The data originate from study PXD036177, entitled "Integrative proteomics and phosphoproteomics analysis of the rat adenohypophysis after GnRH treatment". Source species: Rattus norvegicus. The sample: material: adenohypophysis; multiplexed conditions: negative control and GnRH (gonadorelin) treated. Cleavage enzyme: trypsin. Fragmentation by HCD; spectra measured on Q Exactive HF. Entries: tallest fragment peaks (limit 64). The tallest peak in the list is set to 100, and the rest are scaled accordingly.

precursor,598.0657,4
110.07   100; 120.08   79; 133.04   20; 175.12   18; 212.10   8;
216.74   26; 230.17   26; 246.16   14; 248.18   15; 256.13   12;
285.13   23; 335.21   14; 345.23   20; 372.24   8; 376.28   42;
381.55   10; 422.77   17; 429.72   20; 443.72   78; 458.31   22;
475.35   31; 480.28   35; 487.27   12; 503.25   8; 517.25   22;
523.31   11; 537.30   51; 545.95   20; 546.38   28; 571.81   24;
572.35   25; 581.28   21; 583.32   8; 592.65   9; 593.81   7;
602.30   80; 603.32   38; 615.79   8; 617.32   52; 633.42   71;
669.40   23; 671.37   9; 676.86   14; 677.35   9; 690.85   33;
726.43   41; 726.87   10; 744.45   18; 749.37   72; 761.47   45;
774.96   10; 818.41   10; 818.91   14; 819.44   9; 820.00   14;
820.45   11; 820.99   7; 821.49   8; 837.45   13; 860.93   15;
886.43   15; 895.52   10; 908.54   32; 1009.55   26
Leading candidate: (+229.16)-AADK(+229.16)DNC(+57.02)FATE(-18.01)GPNLVAR (fair) or (+229.16)-AADK(+229.16)DNC(+57.02)FAT(-18.01)EGPNLVAR (speculative)
Too few site-determining ions to place the modification firmly.
Matched peaks for the leading candidate: 120.08 immonium F; 617.32 b7++; 537.30 b6++; 726.43 y7+; 480.28 b5++; 690.85 b8++; 1009.55 y10+; 230.17 intact tag; 572.35 y5+; 669.40 y6+; 458.31 y4+; 345.23 y3+; 133.04 immonium C(cam); 175.12 y1+; 422.77 b4++; 860.93 b12++; 246.16 y2+; 335.21 y6++; 837.45 y8+; 487.27 b3+; 819.44 y8-H2O+; 372.24 b2+; 593.81 precursor-NH3++++